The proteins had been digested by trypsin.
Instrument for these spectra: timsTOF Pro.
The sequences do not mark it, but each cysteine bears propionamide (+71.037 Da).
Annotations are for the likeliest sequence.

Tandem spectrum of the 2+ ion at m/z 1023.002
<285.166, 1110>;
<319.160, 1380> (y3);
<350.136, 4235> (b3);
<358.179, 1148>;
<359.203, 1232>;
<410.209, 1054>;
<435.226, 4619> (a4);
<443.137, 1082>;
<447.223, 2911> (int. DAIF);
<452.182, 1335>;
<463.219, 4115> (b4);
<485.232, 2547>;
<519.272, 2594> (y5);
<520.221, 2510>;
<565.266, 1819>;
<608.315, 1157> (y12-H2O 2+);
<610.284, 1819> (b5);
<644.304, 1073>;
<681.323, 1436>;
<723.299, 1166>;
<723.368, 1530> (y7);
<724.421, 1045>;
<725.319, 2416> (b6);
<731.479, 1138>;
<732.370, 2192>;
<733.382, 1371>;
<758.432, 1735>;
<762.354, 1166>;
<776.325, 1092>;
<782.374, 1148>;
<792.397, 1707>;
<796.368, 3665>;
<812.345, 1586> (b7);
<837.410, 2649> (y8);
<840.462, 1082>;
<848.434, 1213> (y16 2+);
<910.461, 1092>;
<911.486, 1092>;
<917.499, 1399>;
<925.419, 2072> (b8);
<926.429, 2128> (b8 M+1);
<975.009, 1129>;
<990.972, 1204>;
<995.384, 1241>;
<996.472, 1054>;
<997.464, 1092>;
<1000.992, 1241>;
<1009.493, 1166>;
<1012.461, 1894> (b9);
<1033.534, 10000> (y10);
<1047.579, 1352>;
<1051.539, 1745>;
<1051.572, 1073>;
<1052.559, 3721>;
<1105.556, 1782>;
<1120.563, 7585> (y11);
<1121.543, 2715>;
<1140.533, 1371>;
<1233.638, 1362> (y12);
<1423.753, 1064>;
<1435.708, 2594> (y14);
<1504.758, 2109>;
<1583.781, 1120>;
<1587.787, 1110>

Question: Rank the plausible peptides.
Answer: YDAIFDSLSPVNGFLSGDK
Probability: 0.99

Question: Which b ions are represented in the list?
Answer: b3, b4, b5, b6, b7, b8 and b9.

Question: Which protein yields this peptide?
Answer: Epidermal growth factor receptor substrate 15 (EPS15, P42566), residues 132 to 150.